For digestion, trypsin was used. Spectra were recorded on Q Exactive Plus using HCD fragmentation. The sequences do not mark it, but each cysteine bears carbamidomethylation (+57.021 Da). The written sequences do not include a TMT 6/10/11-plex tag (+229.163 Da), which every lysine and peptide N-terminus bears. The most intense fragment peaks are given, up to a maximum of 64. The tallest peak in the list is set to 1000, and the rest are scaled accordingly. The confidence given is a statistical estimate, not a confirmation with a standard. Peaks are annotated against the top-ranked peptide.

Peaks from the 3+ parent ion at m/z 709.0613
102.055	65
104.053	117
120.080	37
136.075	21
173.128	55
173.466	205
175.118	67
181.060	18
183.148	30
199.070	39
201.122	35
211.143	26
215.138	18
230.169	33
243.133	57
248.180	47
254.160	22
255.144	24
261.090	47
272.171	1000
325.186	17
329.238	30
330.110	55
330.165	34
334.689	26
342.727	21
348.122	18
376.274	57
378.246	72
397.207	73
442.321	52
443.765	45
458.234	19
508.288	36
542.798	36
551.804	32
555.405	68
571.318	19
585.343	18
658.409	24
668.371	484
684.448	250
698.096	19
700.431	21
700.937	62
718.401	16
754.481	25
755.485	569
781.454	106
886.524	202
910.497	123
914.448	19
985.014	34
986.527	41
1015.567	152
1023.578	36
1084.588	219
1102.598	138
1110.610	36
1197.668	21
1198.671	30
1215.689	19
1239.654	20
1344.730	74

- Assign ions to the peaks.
  175.118 [y1 +R], 272.171 [y2 +P], 458.234 [y4 +AD], 571.318 [y5 +L], 668.371 [y6 +P], 334.689 [y6(2+)], 781.454 [y7 +I], 910.497 [y8 +E], 1023.578 [y9 +L], 1110.610 [y10 +S], 1239.654 [y11 +E], 329.238 [b1 +V], 442.321 [b2 +I], 555.405 [b3 +L], 684.448 [b4 +E], 755.485 [b5 +A], 886.524 [b6 +M], 1015.567 [b7 +E], 1102.598 [b8 +S], 1215.689 [b9 +L], 1344.730 [b10 +E], 254.160 [y2-H2O], 255.144 [y2-NH3], 1084.588 [b8-H2O], 1197.668 [b9-H2O], 173.128 [int. SL-CO], 183.148 [int. IP-CO], 201.122 [int. SL], 211.143 [int. IP], 215.138 [int. LE-CO], 243.133 [int. LE], 261.090 [int. ME], 330.110 [int. MES-H2O], 330.165 [int. ESL], 348.122 [int. MES], 397.207 [int. PLAD], 102.055 [imm. E], 104.053 [imm. M], 230.169 [cleaved tag], 1198.671 [b9-H2O iso1]

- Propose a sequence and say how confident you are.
  VILEAMESLEIPLADPR
Match confidence: 0.99

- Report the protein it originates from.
  Uncharacterized protein (CTHT_0022920, G0S4I2, Chaetomium thermophilum), residues 83 to 99.

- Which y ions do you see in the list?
  y1, y2, y4, y5, y6, y7, y8, y9, y10 and y11.

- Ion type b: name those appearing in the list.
  b1, b2, b3, b4, b5, b6, b7, b8, b9 and b10.